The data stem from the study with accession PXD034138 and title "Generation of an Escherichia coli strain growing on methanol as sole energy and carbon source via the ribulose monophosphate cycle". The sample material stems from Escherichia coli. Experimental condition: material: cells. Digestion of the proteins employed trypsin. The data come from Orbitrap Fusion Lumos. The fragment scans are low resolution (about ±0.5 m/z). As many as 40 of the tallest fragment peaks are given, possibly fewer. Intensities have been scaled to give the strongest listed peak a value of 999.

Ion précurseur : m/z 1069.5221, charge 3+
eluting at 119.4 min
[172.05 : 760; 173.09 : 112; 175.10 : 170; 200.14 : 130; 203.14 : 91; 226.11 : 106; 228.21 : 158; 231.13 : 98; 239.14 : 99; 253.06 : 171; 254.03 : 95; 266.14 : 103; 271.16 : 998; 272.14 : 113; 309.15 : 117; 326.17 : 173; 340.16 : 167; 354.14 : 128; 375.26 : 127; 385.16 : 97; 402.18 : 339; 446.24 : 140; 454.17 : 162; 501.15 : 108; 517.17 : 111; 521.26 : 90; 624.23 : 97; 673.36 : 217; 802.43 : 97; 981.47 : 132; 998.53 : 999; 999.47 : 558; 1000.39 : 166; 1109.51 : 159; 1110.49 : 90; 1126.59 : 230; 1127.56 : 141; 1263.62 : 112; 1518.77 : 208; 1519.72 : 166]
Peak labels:
- 175.10: y1 +R
- 375.26: y3 +SL
- 446.24: y4 +A
- 673.36: y6 +QV
- 802.43: y7 +E
- 998.53: y9 +PV
- 1126.59: y10 +Q
- 1263.62: y11 +H
- 1518.77: y14 +GPT
- 172.05: b1 +[Carbamyl]-Q
- 271.16: b2 +V
- 402.18: b3 +M
- 501.15: b4 +V
- 981.47: y9-NH3
- 1109.51: y10-NH3
- 253.06: b2-H2O
- 385.16: b3-NH3
- 999.47: y9 13C
- 1110.49: y10-NH3 13C
- 1127.56: y10 13C
- 1519.72: y14 13C
Peptide: [Carbamyl]-QVMVYTHDSIGLGEDGPTHQPVEQVASLR
Match confidence: tentative, 40%